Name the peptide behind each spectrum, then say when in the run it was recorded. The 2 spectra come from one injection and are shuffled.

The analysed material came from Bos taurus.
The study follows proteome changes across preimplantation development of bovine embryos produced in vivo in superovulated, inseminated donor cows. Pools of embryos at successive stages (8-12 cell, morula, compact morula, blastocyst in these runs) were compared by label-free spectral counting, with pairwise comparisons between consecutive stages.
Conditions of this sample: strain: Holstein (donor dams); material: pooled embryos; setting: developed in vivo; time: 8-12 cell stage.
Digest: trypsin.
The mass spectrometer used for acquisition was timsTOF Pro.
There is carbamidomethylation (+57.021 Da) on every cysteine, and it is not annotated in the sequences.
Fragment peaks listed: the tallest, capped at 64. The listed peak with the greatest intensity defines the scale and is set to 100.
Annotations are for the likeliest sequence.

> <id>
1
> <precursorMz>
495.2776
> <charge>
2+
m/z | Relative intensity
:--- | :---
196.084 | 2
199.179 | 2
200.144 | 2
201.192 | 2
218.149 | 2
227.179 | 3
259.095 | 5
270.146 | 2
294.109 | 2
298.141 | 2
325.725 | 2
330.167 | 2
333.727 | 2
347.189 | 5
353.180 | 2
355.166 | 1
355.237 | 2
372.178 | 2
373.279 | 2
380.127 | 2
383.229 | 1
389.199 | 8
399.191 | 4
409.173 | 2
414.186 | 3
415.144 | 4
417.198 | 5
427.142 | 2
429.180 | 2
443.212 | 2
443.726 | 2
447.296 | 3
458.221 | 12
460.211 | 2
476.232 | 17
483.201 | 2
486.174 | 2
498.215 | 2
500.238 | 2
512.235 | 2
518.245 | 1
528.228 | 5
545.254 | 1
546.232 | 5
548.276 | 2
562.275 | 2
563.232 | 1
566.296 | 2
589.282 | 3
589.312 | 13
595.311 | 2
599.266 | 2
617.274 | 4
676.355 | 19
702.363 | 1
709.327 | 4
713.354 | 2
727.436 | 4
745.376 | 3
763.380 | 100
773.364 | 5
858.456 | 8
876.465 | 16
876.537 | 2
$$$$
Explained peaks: y2 = 218.15; y3 = 347.19; y4 = 476.23; y5 = 589.31; y6 = 676.36; y7 = 763.38; y8 = 876.47; b2 = 227.18; y3-NH3 = 330.17; y4-H2O = 458.22; y7-H2O = 745.38; y8-H2O = 858.46; b4-H2O = 383.23; a2 = 199.18; int. LEE = 372.18; int. SSLE = 417.20; int. LEEA = 443.21
Hits:
* LLSSLEEAK, probability 99%
Recorded at 54.1 min

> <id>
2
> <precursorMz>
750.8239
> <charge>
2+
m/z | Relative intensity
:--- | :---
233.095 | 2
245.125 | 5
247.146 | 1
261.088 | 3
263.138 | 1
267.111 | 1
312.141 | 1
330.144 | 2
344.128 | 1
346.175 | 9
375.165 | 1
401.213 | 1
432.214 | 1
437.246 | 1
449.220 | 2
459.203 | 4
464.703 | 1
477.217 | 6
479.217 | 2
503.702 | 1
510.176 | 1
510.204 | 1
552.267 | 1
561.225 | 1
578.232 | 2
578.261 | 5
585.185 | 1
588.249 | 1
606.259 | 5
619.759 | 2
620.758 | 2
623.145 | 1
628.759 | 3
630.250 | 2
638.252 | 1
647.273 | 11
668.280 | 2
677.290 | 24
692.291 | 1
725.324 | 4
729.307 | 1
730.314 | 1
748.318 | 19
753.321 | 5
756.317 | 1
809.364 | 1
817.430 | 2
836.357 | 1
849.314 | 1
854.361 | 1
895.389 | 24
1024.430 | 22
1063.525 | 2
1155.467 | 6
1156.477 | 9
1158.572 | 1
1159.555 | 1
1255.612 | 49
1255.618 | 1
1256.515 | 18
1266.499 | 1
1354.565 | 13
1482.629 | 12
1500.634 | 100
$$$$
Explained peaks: y5 = 647.27; y6 = 748.32; y7 = 895.39; y8 = 1024.43; y9 = 1155.47; y9++ = 578.23; y10 = 1256.52; y10++ = 628.76; y11++ = 677.29; b2 = 245.13; b3 = 346.18; b4 = 477.22; b5 = 606.26; b6 = 753.32; b7 = 854.36; y5-NH3 = 630.25; y6-H2O = 730.31; y10-H2O++ = 619.76; y11-H2O++ = 668.28; b4-H2O = 459.20; b5-H2O = 588.25; b7-H2O = 836.36; a4 = 449.22; a5 = 578.26; a6 = 725.32; p = 1500.63; int. TM = 233.10; int. ME = 261.09; int. PTM = 330.14
Hits:
* FPTMEFTENNDR, probability 99%
Recorded at 52.9 min